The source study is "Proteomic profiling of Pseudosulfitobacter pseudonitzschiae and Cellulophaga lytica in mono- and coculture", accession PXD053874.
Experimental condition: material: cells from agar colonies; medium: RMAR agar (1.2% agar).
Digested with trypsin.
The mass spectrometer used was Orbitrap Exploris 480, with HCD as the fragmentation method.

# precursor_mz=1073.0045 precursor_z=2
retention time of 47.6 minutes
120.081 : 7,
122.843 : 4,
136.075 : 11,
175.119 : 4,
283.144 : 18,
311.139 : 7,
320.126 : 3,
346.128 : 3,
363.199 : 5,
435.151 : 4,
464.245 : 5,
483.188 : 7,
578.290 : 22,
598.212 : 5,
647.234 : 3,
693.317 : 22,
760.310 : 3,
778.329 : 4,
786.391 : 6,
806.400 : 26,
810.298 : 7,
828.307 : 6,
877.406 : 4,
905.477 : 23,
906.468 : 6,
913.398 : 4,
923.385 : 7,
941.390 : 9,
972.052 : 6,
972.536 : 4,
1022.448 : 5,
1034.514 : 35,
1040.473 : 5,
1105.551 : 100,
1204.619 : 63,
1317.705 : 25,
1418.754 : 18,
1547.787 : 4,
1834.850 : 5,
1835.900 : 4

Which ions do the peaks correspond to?
175.119 -> y1 +R, 363.199 -> y3 +TS, 464.245 -> y4 +T, 578.290 -> y5 +N, 693.317 -> y6 +D, 806.400 -> y7 +I, 905.477 -> y8 +V, 1034.514 -> y9 +E, 1105.551 -> y10 +A, 1204.619 -> y11 +V, 1317.705 -> y12 +L, 1418.754 -> y13 +T, 1547.787 -> y14 +E, 311.139 -> b2 +YF, 483.188 -> b4 +GD, 598.212 -> b5 +D, 828.307 -> b7 +ET, 941.390 -> b8 +L, 810.298 -> b7-H2O, 923.385 -> b8-H2O, 1022.448 -> b9-H2O, 283.144 -> a2, 913.398 -> a8, 320.126 -> int FGD, 435.151 -> int FGDD, 120.081 -> immonium F, 136.075 -> immonium Y

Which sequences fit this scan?
YFGDDETLVAEVIDNTTSR (confidence 99%)

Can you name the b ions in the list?
b2, b4, b5, b7 and b8.

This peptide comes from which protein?
S-adenosylmethionine:tRNA ribosyltransferase-isomerase (queA, F0RDQ5, Cellulophaga lytica), residues 111 to 129.

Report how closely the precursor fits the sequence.
Error in ppm: +1.6 (calculated m/z 1073.0028).